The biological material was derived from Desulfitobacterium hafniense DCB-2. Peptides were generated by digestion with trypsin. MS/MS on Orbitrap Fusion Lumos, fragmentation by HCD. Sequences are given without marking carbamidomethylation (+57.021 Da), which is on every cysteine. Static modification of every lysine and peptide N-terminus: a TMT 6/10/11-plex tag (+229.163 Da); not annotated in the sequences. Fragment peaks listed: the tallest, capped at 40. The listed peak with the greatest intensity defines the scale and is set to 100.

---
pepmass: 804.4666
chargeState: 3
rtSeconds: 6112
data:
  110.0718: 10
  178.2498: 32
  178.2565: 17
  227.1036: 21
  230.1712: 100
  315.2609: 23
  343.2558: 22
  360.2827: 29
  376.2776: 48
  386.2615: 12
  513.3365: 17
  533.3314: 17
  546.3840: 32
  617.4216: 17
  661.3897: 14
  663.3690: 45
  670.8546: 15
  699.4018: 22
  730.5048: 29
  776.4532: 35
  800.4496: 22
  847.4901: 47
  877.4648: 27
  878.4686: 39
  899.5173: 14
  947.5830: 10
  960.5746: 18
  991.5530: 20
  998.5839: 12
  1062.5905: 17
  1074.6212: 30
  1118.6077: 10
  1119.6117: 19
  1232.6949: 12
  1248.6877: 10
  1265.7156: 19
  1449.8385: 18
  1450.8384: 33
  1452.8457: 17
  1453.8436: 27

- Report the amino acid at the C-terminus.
  Lysine (K)

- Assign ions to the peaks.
  y1 +K 376.28
y2 +H 513.34
y4 +GE 699.40
y5 +T 800.45
y6 +V 899.52
y7 +V 998.58
b2 +GV 386.26
b4 +YN 663.37
b5 +L 776.45
b6 +A 847.49
b7 +L 960.57
b8 +N 1074.62
imm. H 110.07
whole tag 230.17

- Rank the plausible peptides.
  GVYNLALNPEIVVTGEHK
Probability: 0.99

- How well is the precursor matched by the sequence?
  The error is +6.4 ppm relative to the theoretical m/z of 804.4615.

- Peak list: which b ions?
  b2, b4, b5, b6, b7 and b8.

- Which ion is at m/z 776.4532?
  You are looking at b5 at m/z 776.4532, which corresponds to the first 5 residues (GVYNL), charge 1+.